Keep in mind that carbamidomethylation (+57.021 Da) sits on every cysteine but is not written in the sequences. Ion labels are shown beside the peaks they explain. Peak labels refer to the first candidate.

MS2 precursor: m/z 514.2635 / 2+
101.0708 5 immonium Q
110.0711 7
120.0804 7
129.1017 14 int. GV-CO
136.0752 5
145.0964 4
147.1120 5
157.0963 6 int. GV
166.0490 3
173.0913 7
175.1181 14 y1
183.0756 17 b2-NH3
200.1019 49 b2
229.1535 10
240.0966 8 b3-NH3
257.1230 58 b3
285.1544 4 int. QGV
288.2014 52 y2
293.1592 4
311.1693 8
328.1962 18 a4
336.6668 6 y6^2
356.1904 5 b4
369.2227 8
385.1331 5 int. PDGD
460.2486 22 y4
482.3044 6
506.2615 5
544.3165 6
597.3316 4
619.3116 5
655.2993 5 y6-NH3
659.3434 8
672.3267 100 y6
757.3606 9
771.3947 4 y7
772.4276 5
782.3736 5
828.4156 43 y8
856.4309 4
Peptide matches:
* AQGVPDGDLR: confident
Mods: none | Molecular formula: C42H70N14O16 | Bond coverage: 6 of 9 | Precursor neutral mass: 1026.512 Da

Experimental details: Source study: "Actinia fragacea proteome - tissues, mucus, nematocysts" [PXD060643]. Biological source: Actinia fragacea. Recorded for this sample: extract: SDT buffer protein extract, trypsin digest. The peptides result from digestion with trypsin. Mass spectrometer: Q Exactive HF.